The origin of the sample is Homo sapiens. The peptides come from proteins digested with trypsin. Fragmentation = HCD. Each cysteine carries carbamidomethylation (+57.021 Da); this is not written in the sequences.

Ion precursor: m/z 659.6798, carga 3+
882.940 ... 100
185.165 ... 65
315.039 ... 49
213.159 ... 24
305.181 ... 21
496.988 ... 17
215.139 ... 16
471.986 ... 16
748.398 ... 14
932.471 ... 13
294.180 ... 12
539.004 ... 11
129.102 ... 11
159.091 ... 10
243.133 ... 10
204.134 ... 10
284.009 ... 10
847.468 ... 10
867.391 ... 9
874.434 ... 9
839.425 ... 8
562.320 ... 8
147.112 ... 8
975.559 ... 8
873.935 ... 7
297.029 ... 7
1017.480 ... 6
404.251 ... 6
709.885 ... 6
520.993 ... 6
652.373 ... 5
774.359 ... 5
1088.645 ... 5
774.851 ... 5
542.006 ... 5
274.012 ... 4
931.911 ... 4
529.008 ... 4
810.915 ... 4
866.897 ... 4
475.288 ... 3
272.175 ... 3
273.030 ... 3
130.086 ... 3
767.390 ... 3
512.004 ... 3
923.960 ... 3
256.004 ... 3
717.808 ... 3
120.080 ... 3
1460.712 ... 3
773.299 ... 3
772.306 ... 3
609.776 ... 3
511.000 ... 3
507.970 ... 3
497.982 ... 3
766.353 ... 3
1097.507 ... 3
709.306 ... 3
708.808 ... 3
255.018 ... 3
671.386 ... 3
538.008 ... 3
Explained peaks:
* 147.112 = y_1
* 204.134 = y_2
* 305.181 = y_3
* 404.251 = y_4
* 475.288 = y_5
* 562.320 = y_6
* 748.398 = y_7
* 847.468 = y_8
* 975.559 = y_9
* 1088.645 = y_10
* 652.373 = y_12++
* 709.885 = y_13++
* 810.915 = y_15++
* 839.425 = y_16++
* 882.940 = y_17++
* 932.471 = y_18++
* 213.159 = b_2
* 129.102 = y_1-H2O
* 130.086 = y_1-NH3
* 873.935 = y_17-H2O++
* 874.434 = y_17-NH3++
* 923.960 = y_18-NH3++
* 185.165 = a_2
* 215.139 = TL internal
* 159.091 = immonium W
Possible identities:
1. IVSGSDDNTLKVWSAVTGK: 99%
Modifications: none | Molecular formula: C86H141N23O30 | Calculated monoisotopic mass: 1976.0215 Da | Error: -2.0 ppm | Matched intensity: 61% | Observed mass: 1976.018 Da | Order not shown by the fragments: S5-D6, N8-T9